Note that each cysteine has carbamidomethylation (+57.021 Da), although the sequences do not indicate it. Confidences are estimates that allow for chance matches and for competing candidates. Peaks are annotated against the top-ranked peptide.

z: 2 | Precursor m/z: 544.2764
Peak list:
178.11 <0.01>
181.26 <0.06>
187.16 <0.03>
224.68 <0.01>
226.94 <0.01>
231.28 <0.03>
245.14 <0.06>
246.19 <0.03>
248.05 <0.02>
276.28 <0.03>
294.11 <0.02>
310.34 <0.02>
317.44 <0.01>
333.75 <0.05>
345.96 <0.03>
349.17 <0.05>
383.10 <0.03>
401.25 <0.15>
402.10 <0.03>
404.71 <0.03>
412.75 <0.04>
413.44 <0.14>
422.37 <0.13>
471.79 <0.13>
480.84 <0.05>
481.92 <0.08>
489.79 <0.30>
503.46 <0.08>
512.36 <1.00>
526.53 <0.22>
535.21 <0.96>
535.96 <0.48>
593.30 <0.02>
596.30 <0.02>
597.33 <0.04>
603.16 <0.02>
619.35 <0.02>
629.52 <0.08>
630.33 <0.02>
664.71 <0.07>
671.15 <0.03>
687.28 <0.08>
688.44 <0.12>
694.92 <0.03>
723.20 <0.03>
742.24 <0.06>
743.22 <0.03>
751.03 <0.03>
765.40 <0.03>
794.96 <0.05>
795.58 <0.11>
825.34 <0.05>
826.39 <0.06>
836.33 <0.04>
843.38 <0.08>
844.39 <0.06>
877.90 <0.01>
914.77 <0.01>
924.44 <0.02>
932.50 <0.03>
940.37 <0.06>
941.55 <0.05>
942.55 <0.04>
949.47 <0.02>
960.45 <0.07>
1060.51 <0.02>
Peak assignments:
ion	m/z
y2+	248.05
y3+	349.17
y5+	629.52
y6+	742.24
y7+	843.38
y7++	422.37
y8+	940.37
b2+	245.14
b3+	345.96
y7-H2O+	825.34
y7-NH3+	826.39
y7-H2O++	413.44
precursor-H2O++	535.21
y5+ M+1	630.33
y6+ M+1	743.22
Proposed peptides:
  M(ox)PTLE(me)HTTK | fairly confident, 85%
Molecular formula: C46H78N12O16S
Calculated monoisotopic mass: 1086.5379 Da
Backbone bonds with an ion: 6 of 8
Organism: Homo sapiens
Precursor neutral mass: 1086.538 Da

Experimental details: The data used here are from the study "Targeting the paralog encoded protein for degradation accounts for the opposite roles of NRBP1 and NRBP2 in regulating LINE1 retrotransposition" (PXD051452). Source organism: Homo sapiens. Recorded for this sample: strain: MCF-7; material: cells; extract: immunoprecipitate, in-gel trypsin digest. Digestion was done with trypsin. Fragment masses are of low resolution, good to about 0.5 m/z.